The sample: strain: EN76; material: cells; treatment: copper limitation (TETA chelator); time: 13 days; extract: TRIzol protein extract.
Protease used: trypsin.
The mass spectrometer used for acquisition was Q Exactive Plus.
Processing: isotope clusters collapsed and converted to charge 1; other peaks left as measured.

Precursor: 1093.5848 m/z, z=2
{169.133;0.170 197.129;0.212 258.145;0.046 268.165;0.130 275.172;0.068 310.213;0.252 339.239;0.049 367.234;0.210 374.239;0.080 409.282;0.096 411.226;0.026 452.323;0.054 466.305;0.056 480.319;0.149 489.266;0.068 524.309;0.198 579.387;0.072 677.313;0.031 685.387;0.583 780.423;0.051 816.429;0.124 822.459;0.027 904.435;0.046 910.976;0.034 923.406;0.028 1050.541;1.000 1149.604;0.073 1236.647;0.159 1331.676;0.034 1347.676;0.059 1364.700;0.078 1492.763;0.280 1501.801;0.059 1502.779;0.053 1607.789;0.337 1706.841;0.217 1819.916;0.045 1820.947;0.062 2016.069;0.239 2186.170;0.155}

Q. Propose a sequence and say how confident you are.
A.
  GIPVLVDGAQSVPHMPVDVQK, 0.99

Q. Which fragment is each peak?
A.
169.13 → int(PV-28)
197.13 → int(PV)
258.15 → y2-17
268.17 → b3
275.17 → y2
310.21 → int(IPV)
339.24 → a4
367.23 → b4
374.24 → y3
409.28 → int(PVLV)
411.23 → int(PVDV)
452.32 → a5
480.32 → b5
489.27 → y4
524.31 → int(PVLVD)
579.39 → b6
685.39 → y6
816.43 → y7
1050.54 → y9
1149.60 → y10
1236.65 → y11
1347.68 → y12-17
1364.70 → y12
1492.76 → y14
1501.80 → b15
1607.79 → y15
1706.84 → y16
1819.92 → y17
2016.07 → y19
2186.17 → parent

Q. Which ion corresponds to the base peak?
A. Peak m/z 1050.541 -> y9: the last 9 residues (PHMPVDVQK), charge 1+.

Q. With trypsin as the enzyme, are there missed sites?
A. No, none.